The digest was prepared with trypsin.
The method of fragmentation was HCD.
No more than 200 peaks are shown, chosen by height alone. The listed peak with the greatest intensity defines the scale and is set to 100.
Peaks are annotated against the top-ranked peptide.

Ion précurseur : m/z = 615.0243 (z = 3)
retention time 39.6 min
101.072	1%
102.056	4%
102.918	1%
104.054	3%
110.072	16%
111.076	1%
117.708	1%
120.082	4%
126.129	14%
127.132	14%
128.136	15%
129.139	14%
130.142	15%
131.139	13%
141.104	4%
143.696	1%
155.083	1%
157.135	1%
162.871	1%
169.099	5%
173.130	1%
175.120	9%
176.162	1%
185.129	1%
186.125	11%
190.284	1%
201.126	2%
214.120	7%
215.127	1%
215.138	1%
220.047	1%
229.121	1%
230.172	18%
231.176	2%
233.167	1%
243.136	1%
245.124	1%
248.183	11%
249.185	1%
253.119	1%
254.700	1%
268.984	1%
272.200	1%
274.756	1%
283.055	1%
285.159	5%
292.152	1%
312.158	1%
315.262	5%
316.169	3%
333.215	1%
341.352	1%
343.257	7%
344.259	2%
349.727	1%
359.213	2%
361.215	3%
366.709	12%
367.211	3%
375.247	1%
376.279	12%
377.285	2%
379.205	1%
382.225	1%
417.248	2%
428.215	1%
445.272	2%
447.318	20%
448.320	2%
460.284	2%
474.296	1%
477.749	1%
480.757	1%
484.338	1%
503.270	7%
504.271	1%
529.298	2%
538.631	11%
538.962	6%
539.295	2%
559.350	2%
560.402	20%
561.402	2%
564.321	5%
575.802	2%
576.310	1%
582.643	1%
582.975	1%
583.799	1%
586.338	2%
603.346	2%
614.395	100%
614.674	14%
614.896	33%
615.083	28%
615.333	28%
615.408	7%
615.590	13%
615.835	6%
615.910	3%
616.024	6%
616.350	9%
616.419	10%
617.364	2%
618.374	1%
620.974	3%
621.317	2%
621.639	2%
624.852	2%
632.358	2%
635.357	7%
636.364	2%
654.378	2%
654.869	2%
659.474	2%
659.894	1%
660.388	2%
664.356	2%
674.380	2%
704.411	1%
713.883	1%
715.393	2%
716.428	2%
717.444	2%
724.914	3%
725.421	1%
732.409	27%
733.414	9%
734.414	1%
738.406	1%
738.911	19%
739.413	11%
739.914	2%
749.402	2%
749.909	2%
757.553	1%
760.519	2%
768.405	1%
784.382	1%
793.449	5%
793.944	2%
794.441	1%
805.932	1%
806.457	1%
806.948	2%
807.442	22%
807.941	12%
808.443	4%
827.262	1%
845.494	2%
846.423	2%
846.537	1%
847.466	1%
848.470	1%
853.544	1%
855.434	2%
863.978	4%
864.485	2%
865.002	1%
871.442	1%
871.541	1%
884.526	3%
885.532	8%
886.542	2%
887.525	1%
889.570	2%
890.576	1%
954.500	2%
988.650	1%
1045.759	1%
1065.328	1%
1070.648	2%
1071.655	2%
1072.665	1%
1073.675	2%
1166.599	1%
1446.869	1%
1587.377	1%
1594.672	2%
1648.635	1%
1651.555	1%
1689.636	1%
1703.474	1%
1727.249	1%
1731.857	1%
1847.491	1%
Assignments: y2+ (447.318) | y3+ (560.402) | whole tag (230.172) | tag reporter (130.142) | tag reporter (128.136) | tag reporter (129.139) | tag reporter (126.129) | tag reporter (127.132) | tag reporter (131.139) | y1+ (376.279) | a2+ (186.125) | b2+ (214.120) | b3+ (285.159) | imm. E (102.056) | y4+ (659.474) | y3+ iso1 (561.402) | b9+ (954.500) | b8+ (855.434) | whole tag iso1 (231.176) | y5+ (760.519) | y2+ iso1 (448.320) | y6+ (889.570) | y1+ iso1 (377.285) | y14++ (865.002) | y6+ iso1 (890.576) | imm. Q (101.072) | y7+ (988.650) | y6-H2O+ (871.541) | b7+ (784.382)
Candidate: NVALEEQAVETVLAK[+229.1629]
Estimated probability: 99%
Other contenders: none
Mods: a TMT 6/10/11-plex tag on K15
Molecular formula: C78[13C]4H140N19[15N]O27
Precursor error: +11.3 ppm
Intensity explained: 24%
Cleavages seen: 11 of 14
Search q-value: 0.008
Neutral mass: 1842.051 Da